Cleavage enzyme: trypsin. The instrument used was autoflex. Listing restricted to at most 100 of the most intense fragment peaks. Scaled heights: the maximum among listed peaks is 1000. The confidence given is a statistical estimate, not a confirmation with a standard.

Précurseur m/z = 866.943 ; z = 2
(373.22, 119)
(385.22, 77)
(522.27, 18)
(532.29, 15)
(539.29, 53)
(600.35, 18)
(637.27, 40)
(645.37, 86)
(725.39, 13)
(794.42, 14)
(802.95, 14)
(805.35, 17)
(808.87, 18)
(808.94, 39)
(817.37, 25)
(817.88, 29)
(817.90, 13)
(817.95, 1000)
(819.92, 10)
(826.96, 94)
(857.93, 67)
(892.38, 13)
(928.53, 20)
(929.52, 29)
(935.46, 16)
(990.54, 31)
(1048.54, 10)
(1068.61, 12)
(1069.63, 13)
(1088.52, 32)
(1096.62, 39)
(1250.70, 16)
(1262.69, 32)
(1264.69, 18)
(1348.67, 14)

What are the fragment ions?
y_3 = 373.22 | y_5 = 637.27 | y_7 = 805.35 | y_8 = 892.38 | y_10 = 1088.52 | y_12 = 1348.67 | b_3 = 385.22 | b_4 = 532.29 | b_5 = 645.37 | b_8 = 928.53 | b_10 = 1096.62 | y_5-H3PO4 = 539.29 | y_8-H3PO4 = 794.42 | y_10-H3PO4 = 990.54 | y_12-H3PO4 = 1250.70 | b_6-NH3 = 725.39 | b_12-H3PO4 = 1262.69 | a_10 = 1068.61 | precursor-H3PO4++ = 817.95 | precursor-H2O++ = 857.93

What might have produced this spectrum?
RIDFIPVSPAPS(+79.97)PTR
How sure: 0.99
Lower-ranked matches: nothing close

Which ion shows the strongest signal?
The ion observed at m/z 817.95 is precursor-H3PO4++. It represents the whole peptide after loss of phosphoric acid.

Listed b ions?
b3, b4, b5, b8 and b10.

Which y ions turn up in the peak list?
y3, y5, y7, y8, y10 and y12.

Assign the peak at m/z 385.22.
m/z 385.22, ion b_3, the first 3 residues (RID), charge 1+.